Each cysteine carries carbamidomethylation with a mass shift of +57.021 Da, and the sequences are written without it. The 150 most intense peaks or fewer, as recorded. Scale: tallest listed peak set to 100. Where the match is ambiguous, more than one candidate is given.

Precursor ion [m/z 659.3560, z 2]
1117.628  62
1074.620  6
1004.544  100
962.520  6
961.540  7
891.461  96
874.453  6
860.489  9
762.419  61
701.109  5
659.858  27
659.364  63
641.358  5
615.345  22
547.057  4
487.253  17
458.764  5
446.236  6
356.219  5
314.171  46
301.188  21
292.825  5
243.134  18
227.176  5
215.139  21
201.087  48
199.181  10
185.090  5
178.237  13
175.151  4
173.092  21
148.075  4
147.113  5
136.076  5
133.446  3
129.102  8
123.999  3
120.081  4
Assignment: AELLEFKGEGPK
Est. probability: 0.99
Next best: none found
PTMs: none
Formula: C60H96N14O19
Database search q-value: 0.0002
Observed mass: 1316.697 Da
Order taken from the database: A1-E2, G8-E9, G10-P11
Fragment assignments:
- 147.113: y1 +K
- 301.188: y3 +GP
- 487.253: y5 +GE
- 615.345: y6 +K
- 762.419: y7 +F
- 891.461: y8 +E
- 446.236: y8^2
- 1004.544: y9 +L
- 1117.628: y10 +L
- 201.087: b2 +AE
- 314.171: b3 +L
- 129.102: y1-H2O
- 173.092: a2
- 199.181: internal LL-CO
- 215.139: internal EL-CO
- 227.176: internal LL
- 243.134: internal EL
- 356.219: internal ELL
- 120.081: F immonium

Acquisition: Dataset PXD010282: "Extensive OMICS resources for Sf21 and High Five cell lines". Species in the dataset: Spodoptera frugiperda and Trichoplusia ni. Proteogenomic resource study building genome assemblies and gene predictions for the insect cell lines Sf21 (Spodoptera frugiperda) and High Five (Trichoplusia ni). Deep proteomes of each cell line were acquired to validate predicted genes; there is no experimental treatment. Protease for the digest: trypsin. Multiply charged fragments may be listed at their singly charged m/z, since the data were charge-deconvoluted.